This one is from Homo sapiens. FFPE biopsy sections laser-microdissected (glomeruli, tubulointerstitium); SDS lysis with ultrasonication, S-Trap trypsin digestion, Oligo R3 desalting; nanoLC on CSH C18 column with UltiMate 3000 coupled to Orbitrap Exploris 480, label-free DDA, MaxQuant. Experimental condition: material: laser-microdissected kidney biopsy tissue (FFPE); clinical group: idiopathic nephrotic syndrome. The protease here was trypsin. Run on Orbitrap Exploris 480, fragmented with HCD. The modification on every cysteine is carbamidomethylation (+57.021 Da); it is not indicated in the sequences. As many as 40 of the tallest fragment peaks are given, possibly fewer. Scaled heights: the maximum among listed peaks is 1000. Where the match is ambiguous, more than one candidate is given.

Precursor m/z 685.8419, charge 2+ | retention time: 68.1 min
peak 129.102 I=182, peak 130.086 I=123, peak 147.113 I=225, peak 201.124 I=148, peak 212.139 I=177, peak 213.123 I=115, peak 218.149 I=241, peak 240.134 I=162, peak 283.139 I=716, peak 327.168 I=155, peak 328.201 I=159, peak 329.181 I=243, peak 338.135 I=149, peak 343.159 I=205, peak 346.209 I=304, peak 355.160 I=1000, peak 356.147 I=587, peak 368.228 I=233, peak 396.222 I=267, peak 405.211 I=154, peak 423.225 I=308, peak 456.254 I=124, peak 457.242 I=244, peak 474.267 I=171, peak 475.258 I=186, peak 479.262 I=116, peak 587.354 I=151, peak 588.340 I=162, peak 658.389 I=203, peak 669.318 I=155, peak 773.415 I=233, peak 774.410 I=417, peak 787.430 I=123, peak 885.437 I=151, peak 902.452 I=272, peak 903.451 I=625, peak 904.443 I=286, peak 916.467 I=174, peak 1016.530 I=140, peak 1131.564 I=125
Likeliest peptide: PEEIDAQLQAEK
Match confidence: secure
Modifications: none; Chemical formula: C58H95N15O23; Calculated mass: 1369.6725 Da; Share of listed intensity explained: 27%; Bond coverage: 6 of 11; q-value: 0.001; From protein: 28 kDa heat- and acid-stable phosphoprotein (PDAP1, Q13442); Position in protein: 20-31; Protein's organism: Homo sapiens; Neutral mass: 1369.669 Da; Termini: one end was not made by the enzyme; Residues whose order the peaks leave open: P1-E3, A6-Q7, Q9-E11
Annotated peaks: 356.147 b(3); 902.452 y(8); 457.242 y(4)-H2O; 329.181 y(3)-H2O; 147.113 y(1); 475.258 y(4); 129.102 y(1)-H2O; 588.340 y(5); 885.437 y(8)-NH3; 338.135 b(3)-H2O; 130.086 y(1)-NH3; 787.430 y(7)